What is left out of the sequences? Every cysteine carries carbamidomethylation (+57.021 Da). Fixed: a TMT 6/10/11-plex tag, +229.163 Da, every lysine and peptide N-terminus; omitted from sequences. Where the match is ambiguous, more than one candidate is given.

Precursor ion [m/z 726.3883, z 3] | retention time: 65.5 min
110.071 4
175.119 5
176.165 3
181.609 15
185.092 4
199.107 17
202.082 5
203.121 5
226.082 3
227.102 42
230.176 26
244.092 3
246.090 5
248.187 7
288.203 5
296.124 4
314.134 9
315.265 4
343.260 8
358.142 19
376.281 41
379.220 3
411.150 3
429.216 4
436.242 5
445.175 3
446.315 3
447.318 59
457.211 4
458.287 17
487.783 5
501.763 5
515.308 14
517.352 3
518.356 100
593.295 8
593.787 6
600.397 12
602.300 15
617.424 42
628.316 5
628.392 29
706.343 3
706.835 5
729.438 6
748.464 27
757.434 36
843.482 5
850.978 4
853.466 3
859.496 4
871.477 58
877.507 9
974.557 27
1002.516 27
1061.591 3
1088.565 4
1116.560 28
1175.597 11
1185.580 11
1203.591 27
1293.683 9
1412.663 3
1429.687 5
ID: IDGLENMNSPEMVAAK (99%)
Monoisotopic mass: 2176.1274 Da; Cleavages seen: 15 of 15; Protein: Small ribosomal subunit protein uS5 (rpsE, P0A7W3); Residues: 141-156; Species: Escherichia coli; Precursor neutral mass: 2176.143 Da
Matched peaks:
110.071 4 ?
175.119 5 ?
176.165 3 ?
181.609 15 ?
185.092 4 int(SP)
199.107 17 int(PE-28)
202.082 5 int(NS)
203.121 5 ?
226.082 3 int(EN-18)
227.102 42 int(PE)
230.176 26 ?
244.092 3 int(EN)
246.090 5 int(NM)
248.187 7 ?
288.203 5 ?
296.124 4 int(SPE-18)
314.134 9 int(SPE)
315.265 4 a1
343.260 8 b1
358.142 19 int(PEM)
376.281 41 y1
379.220 3 ?
411.150 3 ?
429.216 4 ?
436.242 5 ?
445.175 3 int(SPEM)
446.315 3 ?
447.318 59 y2
457.211 4 int(PEMV)
458.287 17 b2
487.783 5 y7^2
501.763 5 ?
515.308 14 b3
517.352 3 ?
518.356 100 y3
593.295 8 ?
593.787 6 ?
600.397 12 y4-17
602.300 15 ?
617.424 42 y4
628.316 5 ?
628.392 29 b4
706.343 3 ?
706.835 5 ?
729.438 6 a5
748.464 27 y5
757.434 36 b5
843.482 5 a6
850.978 4 ?
853.466 3 b6-18
859.496 4 y6-18
871.477 58 b6
877.507 9 y6
974.557 27 y7
1002.516 27 b7
1061.591 3 y8
1088.565 4 a8
1116.560 28 b8
1175.597 11 a9
1185.580 11 b9-18
1203.591 27 b9
1293.683 9 ?
1412.663 3 b11-17
1429.687 5 b11

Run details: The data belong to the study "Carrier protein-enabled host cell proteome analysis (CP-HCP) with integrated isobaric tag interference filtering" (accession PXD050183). Material from Escherichia coli was analysed. Experimental condition: strain: DH5-alpha; material: cell lysate digest; medium: LB broth. The protein sample was treated with trypsin for digestion. The fragmentation method was HCD, and the measurements were made on Orbitrap Fusion.